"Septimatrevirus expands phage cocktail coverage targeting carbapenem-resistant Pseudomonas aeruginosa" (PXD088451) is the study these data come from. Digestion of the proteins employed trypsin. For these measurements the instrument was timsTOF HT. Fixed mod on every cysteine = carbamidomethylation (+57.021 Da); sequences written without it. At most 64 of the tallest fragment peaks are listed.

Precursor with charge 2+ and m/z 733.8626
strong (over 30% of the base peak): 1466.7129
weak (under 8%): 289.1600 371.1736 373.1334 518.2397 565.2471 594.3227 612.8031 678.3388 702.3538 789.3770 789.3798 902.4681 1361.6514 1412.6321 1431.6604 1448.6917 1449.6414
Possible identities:
1) NQQGHLSALGGDNR	0.90
Modifications: none | Elemental formula: C58H95N23O22 | Calculated monoisotopic mass: 1465.7022 Da | Precursor mass error: +5.8 ppm | Share of listed intensity explained: 84% | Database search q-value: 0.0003 | Neutral mass: 1465.711 Da | Residues whose order the peaks leave open: N1-Q2, G4-H5, A8-L9, G10-D12, N13-R14
Peak identities:
| m/z | ion |
|---|---|
| 289.1600 | y2 |
| 371.1736 | b3 |
| 518.2397 | y5 |
| 565.2471 | b5 |
| 612.8031 | y12²⁺ |
| 678.3388 | b6 |
| 702.3538 | y7 |
| 789.3798 | y8 |
| 902.4681 | y9 |
| 1466.7129 | p |